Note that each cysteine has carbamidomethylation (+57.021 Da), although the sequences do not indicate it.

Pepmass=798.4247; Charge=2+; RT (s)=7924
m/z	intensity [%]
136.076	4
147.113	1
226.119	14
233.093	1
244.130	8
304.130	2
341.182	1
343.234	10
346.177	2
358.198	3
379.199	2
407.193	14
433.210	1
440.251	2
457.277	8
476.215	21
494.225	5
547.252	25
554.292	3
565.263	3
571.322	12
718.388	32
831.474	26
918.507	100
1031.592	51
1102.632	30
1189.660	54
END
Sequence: (+43.01)-SLYSAISLFNNPVK
Estimated confidence: very likely, 90%
Formula: C73H114N18O22
Calculated mass: 1594.8355 Da
Mass error: -0.4 ppm
Explained intensity: 98%
Cleavages seen: 11 of 13
Measured neutral mass: 1594.835 Da
Labelled peaks: y1 = 147.113; y3 = 343.234; y4 = 457.277; y5 = 571.322; y6 = 718.388; y7 = 831.474; y8 = 918.507; y9 = 1031.592; y10 = 1102.632; y11 = 1189.660; b2 = 244.130; b3 = 407.193; b4 = 494.225; b5 = 565.263; y4-NH3 = 440.251; y5-NH3 = 554.292; b2-H2O = 226.119; b4-H2O = 476.215; b5-H2O = 547.252; a3 = 379.199; imm. Y = 136.076

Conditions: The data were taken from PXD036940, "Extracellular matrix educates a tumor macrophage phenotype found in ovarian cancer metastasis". The biological material was derived from Homo sapiens. The sample: clinical group: ovarian cancer metastasis; extract: ECM enrichment, urea solubilization, trypsin digest. The protein sample was treated with trypsin for digestion. Recorded on Q Exactive.